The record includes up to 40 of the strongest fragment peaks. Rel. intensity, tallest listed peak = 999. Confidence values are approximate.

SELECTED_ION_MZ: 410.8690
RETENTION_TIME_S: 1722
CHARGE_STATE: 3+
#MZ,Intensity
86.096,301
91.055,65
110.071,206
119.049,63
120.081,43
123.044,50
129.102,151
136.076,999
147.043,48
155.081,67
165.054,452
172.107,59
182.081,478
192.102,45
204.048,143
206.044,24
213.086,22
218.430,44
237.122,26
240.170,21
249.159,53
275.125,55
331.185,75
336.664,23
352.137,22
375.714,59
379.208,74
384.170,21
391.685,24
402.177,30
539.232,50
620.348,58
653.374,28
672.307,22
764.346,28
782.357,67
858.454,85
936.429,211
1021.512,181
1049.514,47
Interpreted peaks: 182.081 = y1; 402.177 = b3; 539.232 = b4; 782.357 = b6; 391.685 = b6++; 936.429 = b8; 1049.514 = b9; 384.170 = b3-H2O; 764.346 = b6-H2O; 237.122 = a2; 155.081 = int. PG; 213.086 = int. DP; 275.125 = int. HH; 86.096 = imm L/I; 110.071 = imm H; 136.076 = imm Y
Interpretation: YTHHKDPGIY
Probability: 99%
Explained intensity: 58%
Bond coverage: 5 of 9
Protein's organism: Homo sapiens

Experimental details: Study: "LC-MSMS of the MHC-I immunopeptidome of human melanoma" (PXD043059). In terms of species, the sample is from Homo sapiens. Conditions of this sample: extract: MHC class I immunoprecipitated peptides. A protease was not used on the sample before the peptides were measured. Run on orbitrap.